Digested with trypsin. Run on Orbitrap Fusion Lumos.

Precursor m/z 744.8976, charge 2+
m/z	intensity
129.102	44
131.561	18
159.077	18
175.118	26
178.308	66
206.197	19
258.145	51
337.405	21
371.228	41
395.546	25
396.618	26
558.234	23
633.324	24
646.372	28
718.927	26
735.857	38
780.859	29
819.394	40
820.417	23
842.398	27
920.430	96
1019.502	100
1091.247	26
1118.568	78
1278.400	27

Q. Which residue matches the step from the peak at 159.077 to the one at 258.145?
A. The spacing comes out at 99.068. That corresponds to valine (V), residue mass 99.068.

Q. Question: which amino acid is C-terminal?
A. Arginine (R).

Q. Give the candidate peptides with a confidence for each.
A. TGVLVVTGEHSPHR
ID confidence: very high, 99%
Could also be: none

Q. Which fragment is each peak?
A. b_2 159.08, y_1 175.12, b_3 258.15, b_4 371.23, y_5 633.32, y_7 819.39, y_8 920.43, y_9 1019.50, y_10 1118.57

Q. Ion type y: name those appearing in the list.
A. y1, y5, y7, y8, y9 and y10.

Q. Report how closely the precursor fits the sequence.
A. From the calculated m/z, 744.8995, an error of -2.6 ppm follows.

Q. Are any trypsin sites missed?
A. None present.

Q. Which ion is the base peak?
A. The identity of the m/z 1019.502 peak is y_9: the last 9 residues (VTGEHSPHR), charge 1+.